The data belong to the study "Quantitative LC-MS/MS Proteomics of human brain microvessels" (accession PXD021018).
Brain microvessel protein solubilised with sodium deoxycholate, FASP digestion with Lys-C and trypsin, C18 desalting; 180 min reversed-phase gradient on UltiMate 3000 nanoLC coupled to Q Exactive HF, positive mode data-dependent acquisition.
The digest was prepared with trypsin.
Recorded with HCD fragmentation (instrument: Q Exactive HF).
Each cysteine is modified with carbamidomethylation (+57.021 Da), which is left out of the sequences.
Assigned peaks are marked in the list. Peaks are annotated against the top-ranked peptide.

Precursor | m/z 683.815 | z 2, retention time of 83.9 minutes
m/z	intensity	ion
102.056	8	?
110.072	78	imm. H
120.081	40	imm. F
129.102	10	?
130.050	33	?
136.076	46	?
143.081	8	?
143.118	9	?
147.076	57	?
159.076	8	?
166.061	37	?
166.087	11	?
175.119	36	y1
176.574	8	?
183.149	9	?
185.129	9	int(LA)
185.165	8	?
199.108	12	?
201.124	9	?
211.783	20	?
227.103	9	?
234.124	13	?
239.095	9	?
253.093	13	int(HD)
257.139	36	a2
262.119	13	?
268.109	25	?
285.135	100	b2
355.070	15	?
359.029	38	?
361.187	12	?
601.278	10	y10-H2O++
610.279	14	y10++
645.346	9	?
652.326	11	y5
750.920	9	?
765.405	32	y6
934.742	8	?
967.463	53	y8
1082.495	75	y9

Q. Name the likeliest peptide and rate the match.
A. FHDSDLAQFMR [confident]

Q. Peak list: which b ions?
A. b2.

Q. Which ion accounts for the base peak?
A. What appears at m/z 285.135 is b2, namely the first 2 residues (FH), charge 1+.

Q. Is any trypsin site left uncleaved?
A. None were missed.